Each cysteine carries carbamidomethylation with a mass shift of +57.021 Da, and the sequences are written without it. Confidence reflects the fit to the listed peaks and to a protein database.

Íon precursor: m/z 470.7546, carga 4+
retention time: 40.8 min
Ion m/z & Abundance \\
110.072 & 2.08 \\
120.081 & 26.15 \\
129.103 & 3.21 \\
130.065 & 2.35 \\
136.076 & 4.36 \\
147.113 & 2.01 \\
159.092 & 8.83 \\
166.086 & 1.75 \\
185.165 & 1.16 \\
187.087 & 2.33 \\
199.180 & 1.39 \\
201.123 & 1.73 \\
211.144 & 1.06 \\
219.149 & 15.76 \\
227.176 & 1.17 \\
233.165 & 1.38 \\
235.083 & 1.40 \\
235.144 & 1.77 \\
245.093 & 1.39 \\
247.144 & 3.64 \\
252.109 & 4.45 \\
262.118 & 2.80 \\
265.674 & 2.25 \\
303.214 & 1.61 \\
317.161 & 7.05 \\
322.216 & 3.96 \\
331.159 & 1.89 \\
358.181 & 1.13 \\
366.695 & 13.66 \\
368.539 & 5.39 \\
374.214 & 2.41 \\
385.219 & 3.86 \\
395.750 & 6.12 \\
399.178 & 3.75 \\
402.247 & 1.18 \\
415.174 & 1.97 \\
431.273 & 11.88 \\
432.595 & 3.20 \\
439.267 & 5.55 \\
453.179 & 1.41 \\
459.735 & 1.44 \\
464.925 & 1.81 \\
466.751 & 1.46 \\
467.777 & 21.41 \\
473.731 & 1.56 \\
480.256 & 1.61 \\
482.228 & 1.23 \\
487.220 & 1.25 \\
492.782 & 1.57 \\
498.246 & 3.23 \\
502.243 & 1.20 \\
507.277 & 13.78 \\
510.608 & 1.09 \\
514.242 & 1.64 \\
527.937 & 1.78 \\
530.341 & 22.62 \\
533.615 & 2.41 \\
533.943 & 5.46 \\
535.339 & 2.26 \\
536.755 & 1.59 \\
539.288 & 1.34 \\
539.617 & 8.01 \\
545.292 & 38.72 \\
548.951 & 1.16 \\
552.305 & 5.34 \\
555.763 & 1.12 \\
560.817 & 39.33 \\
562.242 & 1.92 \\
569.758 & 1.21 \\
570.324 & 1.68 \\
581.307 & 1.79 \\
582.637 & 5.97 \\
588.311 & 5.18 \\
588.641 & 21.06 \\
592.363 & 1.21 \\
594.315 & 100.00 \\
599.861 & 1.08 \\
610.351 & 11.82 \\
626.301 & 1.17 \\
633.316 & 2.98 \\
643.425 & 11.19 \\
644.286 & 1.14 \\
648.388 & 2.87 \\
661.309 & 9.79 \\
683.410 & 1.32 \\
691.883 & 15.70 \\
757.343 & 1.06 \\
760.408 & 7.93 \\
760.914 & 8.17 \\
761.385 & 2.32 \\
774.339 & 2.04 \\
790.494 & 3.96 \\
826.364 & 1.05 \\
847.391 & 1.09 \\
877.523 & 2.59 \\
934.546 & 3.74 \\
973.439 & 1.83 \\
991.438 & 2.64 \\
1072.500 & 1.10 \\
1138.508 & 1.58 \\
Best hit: VFNHYVWGSFLVQRK
Confidence: 99%
Next best: none close
Modified residues: none
Elemental formula: C91H130N24O20
Mass error: -0.0 ppm
Intensity explained: 75%
Bond coverage: 14 of 14
Precursor neutral mass: 1878.989 Da
Residues whose order the peaks leave open: none
Peak annotations: {"594.315": "y_14^3", "560.817": "y_9^2", "545.292": "y_13^3", "120.081": "immonium F", "530.341": "y_4", "467.777": "y_8^2", "219.149": "a_2", "691.883": "y_11^2", "507.277": "y_12^3", "431.273": "y_3", "610.351": "y_10^2", "643.425": "y_5", "661.309": "b_5", "159.092": "immonium W", "760.914": "y_12^2 isotope", "760.408": "y_12^2", "395.750": "y_6^2", "439.267": "y_7^2", "552.305": "y_9-NH3^2", "252.109": "NH internal", "136.076": "immonium Y", "322.216": "y_5^2", "790.494": "y_6", "399.178": "FNH internal", "934.546": "y_8", "247.144": "b_2", "498.246": "b_4", "129.103": "y_1-H2O", "633.316": "a_5", "262.118": "FN internal", "877.523": "y_7", "374.214": "y_9^3", "265.674": "y_4^2", "110.072": "immonium H", "147.113": "y_1", "415.174": "NHY internal", "562.242": "FNHY internal", "331.159": "b_5^2", "514.242": "NHYV internal", "303.214": "y_2", "536.755": "b_9-H2O^2", "473.731": "b_7^2", "502.243": "b_8^2", "644.286": "b_5-NH3", "1072.500": "b_9-H2O"}

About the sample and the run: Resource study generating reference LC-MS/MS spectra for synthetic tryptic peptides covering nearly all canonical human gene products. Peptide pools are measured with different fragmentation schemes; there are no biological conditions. Experimental condition: run type: standard. Dissociation method: HCD. The sample consists of synthetic peptides.